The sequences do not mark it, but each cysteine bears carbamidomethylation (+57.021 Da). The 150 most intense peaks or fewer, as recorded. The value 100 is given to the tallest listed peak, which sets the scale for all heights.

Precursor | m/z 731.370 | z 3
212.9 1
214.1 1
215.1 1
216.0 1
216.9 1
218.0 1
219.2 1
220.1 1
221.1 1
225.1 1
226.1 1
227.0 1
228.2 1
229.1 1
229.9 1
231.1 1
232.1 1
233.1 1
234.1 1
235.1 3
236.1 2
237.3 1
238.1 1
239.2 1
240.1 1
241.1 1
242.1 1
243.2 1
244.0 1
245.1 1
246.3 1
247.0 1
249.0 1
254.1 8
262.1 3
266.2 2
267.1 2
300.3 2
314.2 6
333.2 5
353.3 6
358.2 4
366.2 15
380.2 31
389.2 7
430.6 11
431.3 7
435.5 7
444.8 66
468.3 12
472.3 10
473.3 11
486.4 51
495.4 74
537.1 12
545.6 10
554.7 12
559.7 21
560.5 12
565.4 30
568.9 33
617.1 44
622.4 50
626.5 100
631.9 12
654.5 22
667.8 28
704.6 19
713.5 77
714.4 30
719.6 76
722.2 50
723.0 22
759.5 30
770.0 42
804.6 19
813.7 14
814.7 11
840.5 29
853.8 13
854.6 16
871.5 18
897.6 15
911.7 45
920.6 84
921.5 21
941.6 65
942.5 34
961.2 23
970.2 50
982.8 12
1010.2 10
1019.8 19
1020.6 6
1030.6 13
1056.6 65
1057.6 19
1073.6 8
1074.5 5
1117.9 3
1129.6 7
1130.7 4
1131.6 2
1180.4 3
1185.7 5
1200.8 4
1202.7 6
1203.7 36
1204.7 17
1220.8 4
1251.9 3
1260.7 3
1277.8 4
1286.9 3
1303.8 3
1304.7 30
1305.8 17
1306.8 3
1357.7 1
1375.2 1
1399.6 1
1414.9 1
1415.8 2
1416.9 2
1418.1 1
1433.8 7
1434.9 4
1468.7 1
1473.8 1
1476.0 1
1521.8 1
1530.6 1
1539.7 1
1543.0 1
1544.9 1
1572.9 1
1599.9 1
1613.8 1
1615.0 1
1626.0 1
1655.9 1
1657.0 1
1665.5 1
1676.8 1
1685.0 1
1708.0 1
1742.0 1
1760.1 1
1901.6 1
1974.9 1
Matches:
1. R[Label:13C(6)15N(4)]VEAVGHETFDTDASVDVVK[Label:13C(6)15N(2)] (0.99)
Modified residues: a heavy SILAC label on R1 and a heavy SILAC label on K20
Monoisotopic mass: 2191.0876 Da
Bonds covered: 15 of 19
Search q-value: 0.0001
Protein: Uncharacterized protein (NWMN_0347, A0A0H3K6W6)
Organism: Staphylococcus aureus
Measured neutral mass: 2191.088 Da
Order taken from the database: R1-V2, E3-V5, D13-A14
Fragment ions: 254.1: y2, 266.2: b2, 353.3: y3, 380.2: b7++, 444.8: b8++, 468.3: y4, 495.4: b9++, 565.4: b5, 568.9: b10++, 622.4: b6, 626.5: b11++, 654.5: y6, 759.5: b7, 770.0: b14++, 804.6: b15-H2O++, 813.7: b15++, 840.5: y8, 871.5: b8-NH3, 911.7: b17-H2O++, 920.6: b17++, 941.6: y9, 942.5: y9 13C, 961.2: b18-H2O++, 970.2: b18++, 1019.8: b19++, 1056.6: y10, 1057.6: y10 13C, 1185.7: y11-H2O, 1203.7: y11, 1204.7: y11 13C, 1304.7: y12, 1305.8: y12 13C, 1433.8: y13, 1434.9: y13 13C

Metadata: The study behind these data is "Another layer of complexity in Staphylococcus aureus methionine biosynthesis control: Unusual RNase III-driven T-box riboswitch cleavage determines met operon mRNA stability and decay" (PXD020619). The sample material stems from Staphylococcus aureus subsp. aureus str. Newman. The protein sample was treated with trypsin for digestion. Fragment m/z values are accurate only to about 0.5.